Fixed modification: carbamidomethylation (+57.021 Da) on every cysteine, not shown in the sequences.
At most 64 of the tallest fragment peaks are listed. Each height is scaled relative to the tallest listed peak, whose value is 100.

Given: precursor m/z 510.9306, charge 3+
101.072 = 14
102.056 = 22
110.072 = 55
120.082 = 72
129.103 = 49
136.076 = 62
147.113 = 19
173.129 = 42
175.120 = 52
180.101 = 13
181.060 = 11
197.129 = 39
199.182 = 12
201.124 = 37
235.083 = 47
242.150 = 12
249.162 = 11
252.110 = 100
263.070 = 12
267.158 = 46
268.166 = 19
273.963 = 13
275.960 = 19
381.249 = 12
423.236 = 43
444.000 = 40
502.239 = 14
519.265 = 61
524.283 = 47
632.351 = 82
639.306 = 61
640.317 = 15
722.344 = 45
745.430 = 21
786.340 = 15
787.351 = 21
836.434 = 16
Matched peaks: 110.072 immonium H | 120.082 immonium F | 175.120 y1 | 235.083 b2-17 | 252.110 b2 | 263.070 int. M[Oxidation]D | 268.166 int. PGL | 381.249 int. PGLL | 423.236 y3 | 502.239 b5-17 | 519.265 b5 | 524.283 y4 | 632.351 b6 | 639.306 y5 | 722.344 y6-64 | 745.430 b7 | 786.340 y6
Putative peptide: NHPGLLLM[Oxidation]DTTFR
Estimated probability: 99%
Alternatives: none
Molecular formula: C67H107N19O20S
Theoretical neutral mass: 1529.7660 Da
Precursor error: +2.6 ppm
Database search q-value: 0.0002
Observed mass: 1529.770 Da

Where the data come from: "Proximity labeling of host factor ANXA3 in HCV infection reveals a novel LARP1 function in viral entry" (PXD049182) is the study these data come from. Conditions of this sample: organism: Homo sapiens; hepatitis C virus; strain: Huh7.5; material: cell lysate streptavidin pull-down; extract: biotinylated proteins, streptavidin enrichment, in-gel trypsin digest. Proteins were cut into peptides with trypsin. Spectra from Q Exactive, fragmentation method HCD.